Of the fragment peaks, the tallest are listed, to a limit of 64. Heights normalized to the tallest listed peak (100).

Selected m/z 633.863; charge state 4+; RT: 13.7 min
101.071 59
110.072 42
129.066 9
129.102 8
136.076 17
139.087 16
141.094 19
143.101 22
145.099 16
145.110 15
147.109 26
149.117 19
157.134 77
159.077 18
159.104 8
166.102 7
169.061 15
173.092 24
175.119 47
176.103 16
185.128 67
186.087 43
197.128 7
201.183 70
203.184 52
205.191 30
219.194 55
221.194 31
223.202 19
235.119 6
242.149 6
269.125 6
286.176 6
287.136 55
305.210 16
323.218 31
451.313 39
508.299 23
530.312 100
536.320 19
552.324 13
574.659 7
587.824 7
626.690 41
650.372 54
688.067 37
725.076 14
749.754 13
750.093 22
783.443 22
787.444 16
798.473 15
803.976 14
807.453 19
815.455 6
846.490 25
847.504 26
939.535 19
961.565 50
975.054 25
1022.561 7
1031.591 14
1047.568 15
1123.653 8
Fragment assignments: 175.119 y1 +R, 508.299 y4 +PHV, 846.490 y7 +PLQ, 530.312 y9(2+) +GR, 587.824 y10(2+) +D, 803.976 y11(2+) +K[iTRAQ8plex], 536.320 y11(3+), 574.659 y12(3+) +D, 939.535 y14(2+) +GV, 626.690 y14(3+), 975.054 y15(2+) +A, 650.372 y15(3+), 1031.591 y16(2+) +I, 688.067 y16(3+), 749.754 y18(3+) +GQ, 783.443 y19(3+) +T, 185.128 b2 +IA, 286.176 b3 +T, 157.134 a2, 242.149 int(IAG), 269.125 int(TGQ-H2O), 287.136 int(TGQ), 101.071 Q immonium, 110.072 H immonium, 750.093 y18(3+) M+1
Ranking: {"IATGQIAGVDK[iTRAQ8plex]DGRPLQPHVR": "99%"}
Modifications: an iTRAQ 8-plex tag on K11 | Formula: C103[13C]7H186N35[15N]O32 | Share of listed intensity explained: 49% | Backbone bonds with an ion: 12 of 20 | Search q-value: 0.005 | Neutral mass: 2531.423 Da | Residues the ladder does not order: I1-A2, G4-Q5, G8-V9, G13-R14, P15-Q17, P18-V20

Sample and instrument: Proteins were subjected to digestion with trypsin. Instrument: Q Exactive.